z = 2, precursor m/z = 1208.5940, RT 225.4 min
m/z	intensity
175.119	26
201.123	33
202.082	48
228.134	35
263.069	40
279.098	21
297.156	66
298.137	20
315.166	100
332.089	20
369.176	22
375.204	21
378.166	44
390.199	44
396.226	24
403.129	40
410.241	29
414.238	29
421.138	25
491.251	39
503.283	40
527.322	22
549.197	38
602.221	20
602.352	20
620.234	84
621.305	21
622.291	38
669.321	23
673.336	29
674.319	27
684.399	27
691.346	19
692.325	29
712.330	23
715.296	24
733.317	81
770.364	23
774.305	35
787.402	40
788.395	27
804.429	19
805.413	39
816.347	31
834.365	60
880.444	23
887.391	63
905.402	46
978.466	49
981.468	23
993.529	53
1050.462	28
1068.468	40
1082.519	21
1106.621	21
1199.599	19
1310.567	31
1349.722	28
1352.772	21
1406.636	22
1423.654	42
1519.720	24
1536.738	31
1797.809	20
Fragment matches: 390.199 -> y4+, 503.283 -> y5+ +I, 602.352 -> y6+ +V, 880.444 -> y8+ +DY, 993.529 -> y9+ +L, 1106.621 -> y10+ +L, 263.069 -> b2+ +DM[Oxidation], 421.138 -> b4+ +SA, 549.197 -> b5+ +Q, 620.234 -> b6+ +A, 733.317 -> b7+ +L, 834.365 -> b8+ +T, 905.402 -> b9+ +A, 1068.468 -> b10+ +Y, 1310.567 -> b12+ +NQ, 1423.654 -> b13+ +L, 1536.738 -> b14+ +L, 332.089 -> b3-H2O+, 403.129 -> b4-H2O+, 602.221 -> b6-H2O+, 669.321 -> b7-CH4SO+, 770.364 -> b8-CH4SO+, 816.347 -> b8-H2O+, 887.391 -> b9-H2O+, 1050.462 -> b10-H2O+, 1406.636 -> b13-NH3+, 1519.720 -> b14-NH3+, 1797.809 -> b16-NH3+, 1199.599 -> p-H2O++, 201.123 -> internal-SL, 202.082 -> internal-NS, 228.134 -> internal-IN, 279.098 -> internal-DY, 297.156 -> internal-INS-H2O, 315.166 -> internal-INS, 378.166 -> internal-DYV, 414.238 -> internal-QALT, 491.251 -> internal-LDYV
Candidates: {"DM[Oxidation]SAQALTAYNQLLDYVINSLG": 0.99}
Calculated monoisotopic mass: 2415.1628 Da
Precursor error: +4.4 ppm
Matched intensity: 68%
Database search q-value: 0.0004
Neutral mass: 2415.173 Da
Residues the ladder does not order: D1-M2, S3-A4, N11-Q12, D15-Y16, N19-G22

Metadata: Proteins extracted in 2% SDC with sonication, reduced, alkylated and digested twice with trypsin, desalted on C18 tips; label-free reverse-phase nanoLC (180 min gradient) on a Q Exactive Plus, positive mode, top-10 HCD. Sample conditions: organism: Synechococcus; treatment: cyanophage infection. The digest was prepared with trypsin. Precursor fragmentation: HCD.